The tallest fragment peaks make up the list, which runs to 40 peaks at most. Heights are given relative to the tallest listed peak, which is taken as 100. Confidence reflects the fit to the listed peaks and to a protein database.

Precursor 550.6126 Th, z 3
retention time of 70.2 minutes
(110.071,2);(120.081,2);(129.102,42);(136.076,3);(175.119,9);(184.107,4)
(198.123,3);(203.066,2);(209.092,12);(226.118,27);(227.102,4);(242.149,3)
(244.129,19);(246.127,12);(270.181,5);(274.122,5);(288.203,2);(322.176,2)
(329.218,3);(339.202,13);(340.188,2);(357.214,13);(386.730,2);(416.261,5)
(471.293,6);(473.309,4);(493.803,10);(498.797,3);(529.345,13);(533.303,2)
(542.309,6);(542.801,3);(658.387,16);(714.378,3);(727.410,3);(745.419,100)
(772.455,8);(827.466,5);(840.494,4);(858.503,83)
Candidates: {"SDLQAMTMPTTPTKK": "about even"}
Measured neutral mass: 1648.816 Da
What each peak is:
129.10	y1-H2O
203.07	b2
386.73	y7^2+
473.31	y4
658.39	y6-NH3
772.46	y7

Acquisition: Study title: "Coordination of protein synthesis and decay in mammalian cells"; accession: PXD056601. Sample organism: Mus musculus. Protease: trypsin. Instrument used: Orbitrap Exploris 480. Fragmentation used: HCD.